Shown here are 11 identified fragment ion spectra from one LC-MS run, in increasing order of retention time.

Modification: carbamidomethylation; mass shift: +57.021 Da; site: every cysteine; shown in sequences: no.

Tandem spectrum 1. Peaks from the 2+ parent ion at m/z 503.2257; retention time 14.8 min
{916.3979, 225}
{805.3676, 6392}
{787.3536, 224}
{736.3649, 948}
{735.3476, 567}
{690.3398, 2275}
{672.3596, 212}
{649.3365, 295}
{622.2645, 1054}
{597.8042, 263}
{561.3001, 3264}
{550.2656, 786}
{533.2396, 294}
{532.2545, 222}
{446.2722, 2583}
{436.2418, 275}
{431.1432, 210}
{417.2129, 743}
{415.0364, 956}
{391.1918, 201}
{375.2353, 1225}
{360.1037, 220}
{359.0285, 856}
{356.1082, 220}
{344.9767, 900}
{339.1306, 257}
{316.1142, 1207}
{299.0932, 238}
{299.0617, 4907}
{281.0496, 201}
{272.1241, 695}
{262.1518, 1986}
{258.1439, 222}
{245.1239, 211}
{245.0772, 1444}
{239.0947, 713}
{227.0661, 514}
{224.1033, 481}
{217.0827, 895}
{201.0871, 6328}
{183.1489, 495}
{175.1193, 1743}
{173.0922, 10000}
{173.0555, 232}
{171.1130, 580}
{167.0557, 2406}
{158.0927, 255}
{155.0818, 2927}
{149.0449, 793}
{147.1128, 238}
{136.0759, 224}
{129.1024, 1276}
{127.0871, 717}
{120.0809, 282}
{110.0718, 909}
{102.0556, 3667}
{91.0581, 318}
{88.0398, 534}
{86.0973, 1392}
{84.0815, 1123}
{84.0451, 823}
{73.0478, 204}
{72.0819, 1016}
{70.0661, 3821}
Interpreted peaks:
y1	175.1193
y2	262.1518
y3	375.2353
y4	446.2722
y5	561.3001
y6	690.3398
y7	805.3676
b2	201.0871
b3	316.1142
y1-NH3	158.0927
y2-NH3	245.1239
y7-H2O	787.3536
y8-H2O	916.3979
a2	173.0922
int. ED-CO	217.0827
int. ED-H2O	227.0661
int. ED	245.0772
int. DED	360.1037
int. DEDA	431.1432
imm E-H2O	84.0451
imm L/I	86.0973
imm D	88.0398
imm E	102.0556
First choice: AEDEDALSR
How sure: 99%
Not ruled out: nothing close
Molecular formula: C39H64N12O19
Protein: Molybdopterin synthase catalytic subunit (Pden_2340, A1B4I7)
Precursor neutral mass: 1004.437 Da
Stretches of unproven order: A1-E2

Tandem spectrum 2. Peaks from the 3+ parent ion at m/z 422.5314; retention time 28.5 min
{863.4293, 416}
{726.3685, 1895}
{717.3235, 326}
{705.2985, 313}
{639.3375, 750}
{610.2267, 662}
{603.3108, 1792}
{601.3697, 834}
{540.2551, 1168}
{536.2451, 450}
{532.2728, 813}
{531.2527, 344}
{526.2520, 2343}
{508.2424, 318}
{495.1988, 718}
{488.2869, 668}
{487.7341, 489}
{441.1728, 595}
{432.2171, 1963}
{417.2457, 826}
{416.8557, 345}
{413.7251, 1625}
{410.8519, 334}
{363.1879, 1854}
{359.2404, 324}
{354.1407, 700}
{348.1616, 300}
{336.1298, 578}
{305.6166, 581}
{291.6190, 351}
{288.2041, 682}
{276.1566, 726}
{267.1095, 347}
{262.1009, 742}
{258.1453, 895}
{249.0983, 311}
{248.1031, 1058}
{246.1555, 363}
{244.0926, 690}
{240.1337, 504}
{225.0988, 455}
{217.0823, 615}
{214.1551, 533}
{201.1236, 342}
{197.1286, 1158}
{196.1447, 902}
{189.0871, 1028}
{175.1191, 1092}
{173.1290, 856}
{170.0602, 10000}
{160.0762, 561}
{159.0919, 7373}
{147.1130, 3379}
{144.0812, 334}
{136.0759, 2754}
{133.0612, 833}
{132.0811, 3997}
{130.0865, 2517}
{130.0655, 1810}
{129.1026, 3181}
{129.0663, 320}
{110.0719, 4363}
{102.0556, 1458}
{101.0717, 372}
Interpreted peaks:
y1	147.1130
y2	276.1566
y3	363.1879
y4	526.2520
y5	639.3375
y6	726.3685
y7	863.4293
y7++	432.2171
y9++	540.2551
y1-H2O	129.1026
y1-NH3	130.0865
y2-H2O	258.1453
y4-H2O	508.2424
y8-H2O++	487.7341
y9-H2O++	531.2527
prec-NH3+++	416.8557
int. SL-CO	173.1290
int. SE-CO	189.0871
int. SL	201.1236
int. SE	217.0823
int. HS	225.0988
int. EH-H2O	249.0983
int. EH	267.1095
int. SEH-H2O	336.1298
int. SEH	354.1407
int. SEHS	441.1728
imm E	102.0556
imm H	110.0719
imm Y	136.0759
imm W	159.0919
First choice: WSEHSLYSEK
How sure: 99%
Not ruled out: nothing close
Molecular formula: C57H80N14O19
Protein: Argininosuccinate synthase (argG, A1AZB7)
Precursor neutral mass: 1264.572 Da
Stretches of unproven order: S2-E3

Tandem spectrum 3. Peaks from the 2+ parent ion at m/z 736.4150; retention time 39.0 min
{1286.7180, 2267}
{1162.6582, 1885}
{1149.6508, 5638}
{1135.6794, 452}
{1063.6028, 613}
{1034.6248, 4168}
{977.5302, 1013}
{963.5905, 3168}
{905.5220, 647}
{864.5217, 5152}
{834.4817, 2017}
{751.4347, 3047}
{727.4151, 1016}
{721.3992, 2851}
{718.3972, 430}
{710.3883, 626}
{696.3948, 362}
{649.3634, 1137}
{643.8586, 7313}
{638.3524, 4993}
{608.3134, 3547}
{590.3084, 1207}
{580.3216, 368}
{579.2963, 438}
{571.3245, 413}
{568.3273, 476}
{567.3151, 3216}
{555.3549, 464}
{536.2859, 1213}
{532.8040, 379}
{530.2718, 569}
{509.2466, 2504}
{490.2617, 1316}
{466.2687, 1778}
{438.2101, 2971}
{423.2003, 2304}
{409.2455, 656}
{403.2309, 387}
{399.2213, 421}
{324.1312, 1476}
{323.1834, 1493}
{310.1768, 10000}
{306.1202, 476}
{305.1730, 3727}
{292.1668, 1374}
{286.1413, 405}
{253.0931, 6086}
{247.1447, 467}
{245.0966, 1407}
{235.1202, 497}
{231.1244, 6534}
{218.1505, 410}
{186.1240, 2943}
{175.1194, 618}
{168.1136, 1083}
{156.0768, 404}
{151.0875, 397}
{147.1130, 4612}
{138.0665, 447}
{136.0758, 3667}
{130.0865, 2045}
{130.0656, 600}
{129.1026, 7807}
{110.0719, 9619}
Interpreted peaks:
y1	147.1130
y2	310.1768
y3	409.2455
y4	466.2687
y5	567.3151
y6	638.3524
y7	751.4347
y8	864.5217
y9	963.5905
y10	1034.6248
y11	1149.6508
y12	1286.7180
y12++	643.8586
b2	186.1240
b3	323.1834
b4	438.2101
b5	509.2466
b6	608.3134
b7	721.3992
b8	834.4817
b9	905.5220
b12	1162.6582
y1-H2O	129.1026
y1-NH3	130.0865
y2-H2O	292.1668
b2-H2O	168.1136
b3-H2O	305.1730
b6-H2O	590.3084
a6	580.3216
prec-H2O++	727.4151
int. HD	253.0931
int. DAV	286.1413
int. HDA	324.1312
int. DAVL	399.2213
int. HDAV	423.2003
imm H	110.0719
imm Y	136.0758
First choice: GKHDAVLIATGVYK
How sure: 99%
Not ruled out: nothing close
Molecular formula: C67H110N18O19
Protein: Glutamate synthase (NADPH) small subunit (Pden_0490, A1AZA8)
Precursor neutral mass: 1470.815 Da
Stretches of unproven order: G1-K2

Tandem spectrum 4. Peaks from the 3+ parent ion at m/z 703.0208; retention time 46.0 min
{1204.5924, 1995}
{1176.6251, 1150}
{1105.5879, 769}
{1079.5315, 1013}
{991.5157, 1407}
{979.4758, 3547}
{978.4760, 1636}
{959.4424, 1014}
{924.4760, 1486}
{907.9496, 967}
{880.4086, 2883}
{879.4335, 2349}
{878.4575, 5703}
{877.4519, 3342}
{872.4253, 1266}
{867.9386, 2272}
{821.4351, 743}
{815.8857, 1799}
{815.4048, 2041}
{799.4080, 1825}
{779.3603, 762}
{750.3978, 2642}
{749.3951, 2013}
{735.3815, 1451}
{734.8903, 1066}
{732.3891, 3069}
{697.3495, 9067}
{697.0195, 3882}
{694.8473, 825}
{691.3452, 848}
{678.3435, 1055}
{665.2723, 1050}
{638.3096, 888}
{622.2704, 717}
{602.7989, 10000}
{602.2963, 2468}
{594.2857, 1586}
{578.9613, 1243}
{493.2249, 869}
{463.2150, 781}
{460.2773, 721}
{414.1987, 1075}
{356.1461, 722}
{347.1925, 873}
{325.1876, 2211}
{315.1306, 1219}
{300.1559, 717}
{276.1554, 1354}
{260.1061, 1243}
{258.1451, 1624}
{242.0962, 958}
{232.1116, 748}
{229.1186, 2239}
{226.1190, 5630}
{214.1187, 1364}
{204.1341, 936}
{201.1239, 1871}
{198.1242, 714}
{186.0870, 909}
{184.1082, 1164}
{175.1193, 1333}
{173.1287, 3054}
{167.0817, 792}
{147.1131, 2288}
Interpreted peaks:
y1	147.1131
y2	276.1554
y3	347.1925
y4	460.2773
y12++	678.3435
y13++	734.8903
y14++	799.4080
y15++	867.9386
y15+++	578.9613
y16++	924.4760
b2	260.1061
y2-H2O	258.1451
b2-H2O	242.0962
b4-NH3	493.2249
b5-NH3	622.2704
b11-NH3++	638.3096
b14-NH3++	815.8857
b15-NH3++	872.4253
b16-NH3++	907.9496
a2	232.1116
prec-H2O+++	697.0195
prec-NH3+++	697.3495
int. EIG	300.1559
int. PEE	356.1461
First choice: QMLHEIGREPTPEELAEK
How sure: 99%
Not ruled out: nothing close
Molecular formula: C90H147N25O31S
Protein: RNA polymerase sigma factor RpoD (rpoD, A1B9E4)
Precursor neutral mass: 2106.041 Da
Stretches of unproven order: Q1-M2, G7-E14

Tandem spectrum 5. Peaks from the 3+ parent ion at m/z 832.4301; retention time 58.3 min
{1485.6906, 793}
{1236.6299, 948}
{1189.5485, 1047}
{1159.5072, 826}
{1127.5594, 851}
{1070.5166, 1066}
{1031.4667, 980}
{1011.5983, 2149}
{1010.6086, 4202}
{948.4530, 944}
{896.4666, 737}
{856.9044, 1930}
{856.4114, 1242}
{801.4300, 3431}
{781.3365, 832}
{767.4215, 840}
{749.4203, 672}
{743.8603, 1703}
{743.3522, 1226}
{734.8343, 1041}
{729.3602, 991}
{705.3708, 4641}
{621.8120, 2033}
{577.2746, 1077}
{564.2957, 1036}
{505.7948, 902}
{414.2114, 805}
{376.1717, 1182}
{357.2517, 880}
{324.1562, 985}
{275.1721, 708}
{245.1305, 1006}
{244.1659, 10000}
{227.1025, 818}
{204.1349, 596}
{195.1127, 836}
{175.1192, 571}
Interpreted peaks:
y2	244.1659
y3	357.2517
y10++	505.7948
b3	414.2114
b4	577.2746
b5	705.3708
b9++	564.2957
b10++	621.8120
b12	1485.6906
b12++	743.3522
b14++	856.4114
b16++	948.4530
b12-NH3++	734.8343
int. PP	195.1127
int. PE	227.1025
int. PPE	324.1562
b12++ isotope	743.8603
First choice: RQEYKPPEVDNEPEIATAALPK
How sure: 90%
Not ruled out: nothing close
Molecular formula: C110H175N29O37
Protein: Translation initiation factor 2 (Pden_1931, A1B3D0)
Precursor neutral mass: 2494.268 Da
Stretches of unproven order: R1-E3, P6-V9, N11-E12, P13-E14, I15-A16, T17-A19, P21-K22

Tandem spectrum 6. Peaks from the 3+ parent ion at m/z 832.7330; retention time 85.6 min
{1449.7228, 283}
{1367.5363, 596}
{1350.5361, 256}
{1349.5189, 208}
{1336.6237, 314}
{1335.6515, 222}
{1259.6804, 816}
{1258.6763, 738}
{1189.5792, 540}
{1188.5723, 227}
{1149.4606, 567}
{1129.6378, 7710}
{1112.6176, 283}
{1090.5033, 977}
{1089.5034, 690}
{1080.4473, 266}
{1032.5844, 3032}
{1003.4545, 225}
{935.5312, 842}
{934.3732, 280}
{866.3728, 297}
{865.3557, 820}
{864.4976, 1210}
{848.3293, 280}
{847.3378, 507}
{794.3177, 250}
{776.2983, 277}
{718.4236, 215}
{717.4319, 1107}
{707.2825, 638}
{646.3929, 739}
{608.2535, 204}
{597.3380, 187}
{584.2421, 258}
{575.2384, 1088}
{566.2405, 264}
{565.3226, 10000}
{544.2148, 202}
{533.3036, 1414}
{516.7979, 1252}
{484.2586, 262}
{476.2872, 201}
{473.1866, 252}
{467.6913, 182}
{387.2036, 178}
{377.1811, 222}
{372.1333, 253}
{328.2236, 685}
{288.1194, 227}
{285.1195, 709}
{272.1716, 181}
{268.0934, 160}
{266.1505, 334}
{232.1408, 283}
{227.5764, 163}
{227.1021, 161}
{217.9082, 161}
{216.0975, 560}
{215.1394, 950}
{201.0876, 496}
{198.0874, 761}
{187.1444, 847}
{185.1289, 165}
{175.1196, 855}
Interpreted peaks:
y1	175.1196
y4	476.2872
y5	533.3036
y6	646.3929
y7	717.4319
y8	864.4976
y9	935.5312
y10	1032.5844
y10++	516.7979
y11	1129.6378
y11++	565.3226
y12	1258.6763
b5	544.2148
b6	707.2825
b7	794.3177
b8	865.3557
b10	1080.4473
b13	1367.5363
y11-NH3	1112.6176
b7-H2O	776.2983
b8-H2O	847.3378
b8-NH3	848.3293
b9-H2O	934.3732
b11-H2O	1149.4606
b13-NH3	1350.5361
int. AL	185.1289
int. LT-CO	187.1444
int. NT-H2O	198.0874
int. AE	201.0876
int. LT	215.1394
int. NT	216.0975
int. EP	227.1021
int. PPA	266.1505
int. SAE	288.1194
int. PCN	372.1333
int. PAFA	387.2036
int. PPAFA	484.2586
int. PPAFAL	597.3380
y12 isotope	1259.6804
First choice: APCNTYSASQSAEPPAFALGSLTR
How sure: 99%
Not ruled out: nothing close
Molecular formula: C107H166N30O37S
Protein: DUF306 domain-containing protein (Pden_2839, A1B5X9)
Precursor neutral mass: 2495.177 Da
Stretches of unproven order: A1-T5, S9-Q10, S11-A12, S21-T23

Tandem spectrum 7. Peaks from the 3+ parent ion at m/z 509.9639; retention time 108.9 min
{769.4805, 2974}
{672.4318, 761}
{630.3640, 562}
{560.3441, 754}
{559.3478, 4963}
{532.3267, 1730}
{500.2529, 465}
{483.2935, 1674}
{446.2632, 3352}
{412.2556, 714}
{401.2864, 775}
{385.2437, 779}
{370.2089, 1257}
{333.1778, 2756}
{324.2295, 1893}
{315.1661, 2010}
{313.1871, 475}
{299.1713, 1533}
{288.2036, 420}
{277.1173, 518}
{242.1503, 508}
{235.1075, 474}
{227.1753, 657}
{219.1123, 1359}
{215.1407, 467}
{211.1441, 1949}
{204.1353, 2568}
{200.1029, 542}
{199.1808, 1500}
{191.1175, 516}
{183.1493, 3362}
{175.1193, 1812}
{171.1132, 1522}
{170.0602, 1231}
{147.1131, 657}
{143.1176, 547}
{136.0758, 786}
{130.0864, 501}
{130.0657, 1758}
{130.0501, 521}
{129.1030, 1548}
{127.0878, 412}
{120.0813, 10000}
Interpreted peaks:
y1	147.1131
y2	204.1353
y3	333.1778
y4	446.2632
y5	559.3478
y6	672.4318
y7	769.4805
y7++	385.2437
b2	171.1132
b4	412.2556
b5	483.2935
b6	630.3640
y1-H2O	129.1030
y1-NH3	130.0864
y3-H2O	315.1661
a2	143.1176
int. PI-CO	183.1493
int. AF-CO	191.1175
int. IL-CO	199.1808
int. QA	200.1029
int. PI	211.1441
int. AF	219.1123
int. IL	227.1753
int. IQ	242.1503
int. FE	277.1173
int. GIQ	299.1713
int. IQA	313.1871
int. PIL	324.2295
int. GIQA	370.2089
imm F	120.0813
First choice: LGIQAFEPILIEGK
How sure: 99%
Not ruled out: nothing close
Molecular formula: C72H118N16O20
Protein: DNA-directed RNA polymerase subunit beta' (rpoC, A1B017)
Precursor neutral mass: 1526.870 Da
Stretches of unproven order: L1-G2, I3-Q4

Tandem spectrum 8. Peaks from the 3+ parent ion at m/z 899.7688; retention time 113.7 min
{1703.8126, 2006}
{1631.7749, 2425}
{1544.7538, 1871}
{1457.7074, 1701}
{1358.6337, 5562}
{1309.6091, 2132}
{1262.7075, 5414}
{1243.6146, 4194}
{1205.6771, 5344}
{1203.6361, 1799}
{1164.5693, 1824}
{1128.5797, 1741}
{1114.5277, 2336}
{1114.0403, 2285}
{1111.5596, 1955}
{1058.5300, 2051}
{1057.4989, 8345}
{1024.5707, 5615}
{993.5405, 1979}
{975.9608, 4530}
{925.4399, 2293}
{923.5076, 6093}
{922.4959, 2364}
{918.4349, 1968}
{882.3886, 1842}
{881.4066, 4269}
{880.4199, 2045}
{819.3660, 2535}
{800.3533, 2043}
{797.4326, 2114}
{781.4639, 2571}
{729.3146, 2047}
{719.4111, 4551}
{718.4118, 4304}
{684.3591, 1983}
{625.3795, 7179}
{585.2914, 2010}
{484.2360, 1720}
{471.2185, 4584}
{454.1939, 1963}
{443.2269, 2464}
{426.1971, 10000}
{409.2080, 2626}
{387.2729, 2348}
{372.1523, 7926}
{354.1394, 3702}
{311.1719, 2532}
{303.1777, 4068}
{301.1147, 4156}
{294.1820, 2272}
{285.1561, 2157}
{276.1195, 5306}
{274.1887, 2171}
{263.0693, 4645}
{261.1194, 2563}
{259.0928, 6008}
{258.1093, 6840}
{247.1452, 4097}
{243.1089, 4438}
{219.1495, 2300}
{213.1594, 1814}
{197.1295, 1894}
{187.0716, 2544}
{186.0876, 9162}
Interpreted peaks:
y2	274.1887
y3	387.2729
y5	625.3795
y7	781.4639
y10	1128.5797
y11	1243.6146
y12	1358.6337
y13	1457.7074
y14	1544.7538
y15	1631.7749
y17++	925.4399
y18++	975.9608
y19++	1057.4989
y20++	1114.0403
b2	187.0716
b4	372.1523
b5	471.2185
y10-NH3	1111.5596
b4-H2O	354.1394
b5-NH3	454.1939
a5	443.2269
int. GQV	285.1561
int. DGQ	301.1147
First choice: ADGQVLYTFASSVDDAEM(+15.99)GVTHIVR
How sure: 99%
Not ruled out: nothing close
Molecular formula: C116H181N31O41S
Protein: Glutamate--tRNA ligase 1 (gltX1, A1B0F1)
Precursor neutral mass: 2696.285 Da
Stretches of unproven order: A1-D2, G3-Q4, F9-A10, A16-M18, G19-V20, T21-H22, V24-R25

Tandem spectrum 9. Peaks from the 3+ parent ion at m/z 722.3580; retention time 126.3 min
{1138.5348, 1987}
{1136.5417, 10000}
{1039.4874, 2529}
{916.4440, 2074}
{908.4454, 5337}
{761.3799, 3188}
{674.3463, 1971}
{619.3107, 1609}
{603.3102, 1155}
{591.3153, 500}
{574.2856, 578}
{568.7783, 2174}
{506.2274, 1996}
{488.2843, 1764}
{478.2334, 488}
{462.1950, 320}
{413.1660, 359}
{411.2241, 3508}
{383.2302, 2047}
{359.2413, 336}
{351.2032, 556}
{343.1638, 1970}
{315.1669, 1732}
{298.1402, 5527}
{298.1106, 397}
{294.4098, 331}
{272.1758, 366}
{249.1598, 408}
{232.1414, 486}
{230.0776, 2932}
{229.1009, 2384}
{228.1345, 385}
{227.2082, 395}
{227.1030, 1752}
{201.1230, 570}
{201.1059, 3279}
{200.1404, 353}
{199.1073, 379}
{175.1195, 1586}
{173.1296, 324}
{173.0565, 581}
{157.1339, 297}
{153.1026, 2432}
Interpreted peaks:
y1	175.1195
y3	359.2413
y4	488.2843
y5	603.3102
y6	674.3463
y7	761.3799
y8	908.4454
y9	1039.4874
y10	1136.5417
y10++	568.7783
b2	173.0565
b3	230.0776
b4	343.1638
b5	506.2274
b6	619.3107
b9	916.4440
a4	315.1669
a5	478.2334
a6	591.3153
int. PE-CO	199.1073
int. PM-CO	201.1059
int. PE	227.1030
int. GGL	228.1345
int. PM	229.1009
int. PEA	298.1402
int. LPEA	411.2241
First choice: DGGLYLPEAIPMFSADEIAR
How sure: 99%
Not ruled out: nothing close
Molecular formula: C97H149N23O31S
Protein: Threonine synthase (Pden_4315, A1BA35)
Precursor neutral mass: 2164.052 Da
Stretches of unproven order: D1-G2, P7-A9, I18-A19

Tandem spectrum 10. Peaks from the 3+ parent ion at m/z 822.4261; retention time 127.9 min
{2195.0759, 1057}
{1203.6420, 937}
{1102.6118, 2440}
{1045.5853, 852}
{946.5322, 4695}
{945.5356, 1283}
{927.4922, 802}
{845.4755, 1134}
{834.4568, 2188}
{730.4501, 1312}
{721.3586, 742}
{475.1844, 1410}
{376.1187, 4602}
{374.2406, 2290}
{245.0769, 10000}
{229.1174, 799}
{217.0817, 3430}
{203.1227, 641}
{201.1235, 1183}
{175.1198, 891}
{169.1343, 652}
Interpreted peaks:
y4	374.2406
y8	730.4501
y10	945.5356
y22++	1045.5853
b2	245.0769
b3	376.1187
b4	475.1844
a2	217.0817
int. VT	201.1235
First choice: DEMVTADVIFAATGVTNGSIVAGVK
How sure: 90%
Not ruled out: nothing close
Molecular formula: C107H177N27O37S
Protein: Fructose-1,6-bisphosphatase (Pden_1876, A1B377)
Precursor neutral mass: 2464.256 Da
Stretches of unproven order: D1-E2, T5-V15, T16-N17, G18-V21, A22-K25

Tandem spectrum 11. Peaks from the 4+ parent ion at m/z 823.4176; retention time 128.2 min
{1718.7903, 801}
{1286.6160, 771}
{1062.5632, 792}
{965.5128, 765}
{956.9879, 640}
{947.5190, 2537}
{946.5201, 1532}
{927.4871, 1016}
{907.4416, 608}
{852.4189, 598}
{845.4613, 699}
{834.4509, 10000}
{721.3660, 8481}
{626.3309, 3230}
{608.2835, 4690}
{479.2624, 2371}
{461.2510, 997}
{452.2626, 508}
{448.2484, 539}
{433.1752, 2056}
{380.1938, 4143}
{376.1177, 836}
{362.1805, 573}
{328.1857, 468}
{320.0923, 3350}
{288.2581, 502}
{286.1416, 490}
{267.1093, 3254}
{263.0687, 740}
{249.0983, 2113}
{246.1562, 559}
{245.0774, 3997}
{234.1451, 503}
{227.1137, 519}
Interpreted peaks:
y2	246.1562
y4	448.2484
y5	608.2835
y6	721.3660
y7	834.4509
y9	1062.5632
b2	267.1093
b3	380.1938
b4	479.2624
b5	626.3309
b7	852.4189
b8	965.5128
b2-H2O	249.0983
b3-H2O	362.1805
b4-H2O	461.2510
int. DE	245.0774
int. M(+15.99)D	263.0687
int. GM(+15.99)D	320.0923
int. LGM(+15.99)D	433.1752
First choice: EHIVFPEINFDKVDEVLGM(+15.99)DIIICTTAR
How sure: 90%
Not ruled out: nothing close
Molecular formula: C146H232N36O46S2
Protein: Large ribosomal subunit protein uL5 (rplE, A1B039)
Precursor neutral mass: 3289.641 Da
Stretches of unproven order: E1-H2, P6-E7, N9-M19, D20-I21, A27-R28

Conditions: Material from Paracoccus denitrificans PD1222 was analysed. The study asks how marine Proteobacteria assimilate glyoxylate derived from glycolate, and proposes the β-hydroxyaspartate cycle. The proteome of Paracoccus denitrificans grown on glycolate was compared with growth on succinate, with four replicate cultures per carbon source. The sample was digested using trypsin. Instrument | Q Exactive.